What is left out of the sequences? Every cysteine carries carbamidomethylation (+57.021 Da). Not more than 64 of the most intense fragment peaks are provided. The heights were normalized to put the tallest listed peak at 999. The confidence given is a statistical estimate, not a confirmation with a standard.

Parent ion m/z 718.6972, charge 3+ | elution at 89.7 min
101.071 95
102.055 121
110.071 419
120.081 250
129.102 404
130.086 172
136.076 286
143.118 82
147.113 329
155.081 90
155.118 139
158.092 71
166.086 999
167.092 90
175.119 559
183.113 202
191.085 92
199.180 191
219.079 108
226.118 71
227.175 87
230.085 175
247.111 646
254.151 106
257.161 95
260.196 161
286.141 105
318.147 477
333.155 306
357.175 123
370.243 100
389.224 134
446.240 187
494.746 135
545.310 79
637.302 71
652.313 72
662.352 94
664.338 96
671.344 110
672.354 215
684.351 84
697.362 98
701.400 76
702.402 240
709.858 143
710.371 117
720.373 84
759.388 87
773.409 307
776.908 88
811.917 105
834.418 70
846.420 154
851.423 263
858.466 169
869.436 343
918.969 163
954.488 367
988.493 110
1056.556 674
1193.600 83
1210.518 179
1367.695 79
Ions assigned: {"y1+": 147.113, "y2+": 260.196, "y6+": 672.354, "y7+": 759.388, "y8+": 846.420, "y10+": 1056.556, "y16++": 811.917, "y17++": 869.436, "y18++": 918.969, "y19++": 954.488, "b2+": 247.111, "b3+": 318.147, "y1-H2O+": 129.102, "y1-NH3+": 130.086, "b2-CH4SO+": 183.113, "b3-CH4SO+": 254.151, "prec-CH4SO+++": 697.362, "internal AVD": 286.141, "internal AVDA": 357.175, "E immonium": 102.055, "H immonium": 110.071}
Proposed peptide: VM(ox)AVDALASSHPLSSPADEIK, 99%
Theoretical neutral mass: 2153.0674 Da
Error: +1.1 ppm
Cleavages seen: 10 of 20
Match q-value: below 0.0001
Protein's organism: Mus musculus
Order not fixed by the main ion series: V1-M2, A6-H11, P12-L13, P16-E19

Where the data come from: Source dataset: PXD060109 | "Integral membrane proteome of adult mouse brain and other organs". The analysed material came from Mus musculus. The sample: genotype: wild type; material: bladder; extract: integral membrane fraction (carbonate-extracted); time: adult. Cleaved with trypsin.